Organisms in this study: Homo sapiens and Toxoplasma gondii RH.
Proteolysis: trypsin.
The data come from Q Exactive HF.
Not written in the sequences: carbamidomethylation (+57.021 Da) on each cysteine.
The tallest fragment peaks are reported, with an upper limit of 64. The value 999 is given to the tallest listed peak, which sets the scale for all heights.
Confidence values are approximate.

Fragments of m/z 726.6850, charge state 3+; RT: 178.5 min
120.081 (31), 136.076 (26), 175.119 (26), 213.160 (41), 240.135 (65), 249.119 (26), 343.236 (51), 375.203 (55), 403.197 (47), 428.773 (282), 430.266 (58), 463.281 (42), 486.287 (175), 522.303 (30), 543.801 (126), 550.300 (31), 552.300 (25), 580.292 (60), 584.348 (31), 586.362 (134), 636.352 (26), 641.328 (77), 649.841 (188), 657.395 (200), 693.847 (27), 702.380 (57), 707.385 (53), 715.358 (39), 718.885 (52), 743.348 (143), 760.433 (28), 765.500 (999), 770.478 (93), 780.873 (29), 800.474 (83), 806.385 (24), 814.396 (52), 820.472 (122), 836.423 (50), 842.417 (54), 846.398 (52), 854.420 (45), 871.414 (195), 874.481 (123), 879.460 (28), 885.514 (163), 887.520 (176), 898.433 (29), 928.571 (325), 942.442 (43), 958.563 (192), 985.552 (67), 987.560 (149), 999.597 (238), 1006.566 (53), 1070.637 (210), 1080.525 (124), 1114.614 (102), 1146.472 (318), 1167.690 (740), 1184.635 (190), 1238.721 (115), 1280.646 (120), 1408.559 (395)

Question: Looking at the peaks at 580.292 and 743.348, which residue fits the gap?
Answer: For a gap of 163.056, the match is tyrosine (Y), with residue mass 163.063.

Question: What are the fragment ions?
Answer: 120.081 imm(F), 136.076 imm(Y), 343.236 y3, 430.266 y4, 580.292 b4, 586.362 y6, 657.395 y7, 715.358 a5, 743.348 b5, 770.478 y8, 871.414 b6, 885.514 y9, 1146.472 b8, 1408.559 b10

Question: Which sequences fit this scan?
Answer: FREFYQCDFDIAGVSPVK
Estimated confidence: 0.99
Alternatives: none close
Probably co-isolated: VLAPAAYPAVLPLR, 2+, precursor 725.94. Ions: 175.119 y1, 213.160 b2, 765.500 y7, 928.571 y8, 999.597 y9, 1070.637 y10, 1167.690 y11